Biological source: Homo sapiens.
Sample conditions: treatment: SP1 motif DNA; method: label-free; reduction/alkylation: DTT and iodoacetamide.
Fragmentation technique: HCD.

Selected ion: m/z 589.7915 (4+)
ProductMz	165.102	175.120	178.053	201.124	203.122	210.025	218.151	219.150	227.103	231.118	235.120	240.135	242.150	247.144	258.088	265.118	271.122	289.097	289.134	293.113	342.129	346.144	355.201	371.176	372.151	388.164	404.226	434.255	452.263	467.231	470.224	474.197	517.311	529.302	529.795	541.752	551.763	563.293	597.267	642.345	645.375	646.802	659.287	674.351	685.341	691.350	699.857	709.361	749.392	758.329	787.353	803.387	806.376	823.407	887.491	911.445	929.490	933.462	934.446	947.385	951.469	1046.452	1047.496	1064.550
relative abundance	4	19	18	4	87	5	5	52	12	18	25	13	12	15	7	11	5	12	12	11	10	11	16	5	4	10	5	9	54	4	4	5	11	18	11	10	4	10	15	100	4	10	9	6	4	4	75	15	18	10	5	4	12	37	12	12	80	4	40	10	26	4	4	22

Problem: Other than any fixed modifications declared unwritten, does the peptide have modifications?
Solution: Yes. To be listed: carbamidomethylation on C3, carbamidomethylation on C6 and carbamidomethylation on C8.

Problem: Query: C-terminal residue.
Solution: Lysine (K)

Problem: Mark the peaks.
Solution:
  218.151 y2
  452.263 y4
  709.361 y6
  823.407 y7
  951.469 y8
  1064.550 y9
  911.445 y15^2
  247.144 b2
  597.267 b9^2
  646.802 b10^2
  201.124 y2-17
  434.255 y4-18
  563.293 y5-17
  691.350 y6-18
  806.376 y7-17
  933.462 y8-18
  934.446 y8-17
  467.231 y8-18^2
  388.164 b6-17^2
  219.150 a2
  371.176 internal-PC(cam)I
  372.151 internal-QNE
  758.329 internal-PC(cam)IC(cam)QV

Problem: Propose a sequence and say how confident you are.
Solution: VFC(cam)KPC(cam)IC(cam)QVIQNEQPHAK
Chance of being right: 99%

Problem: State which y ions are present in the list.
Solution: y2, y4, y6, y7, y8, y9 and y15.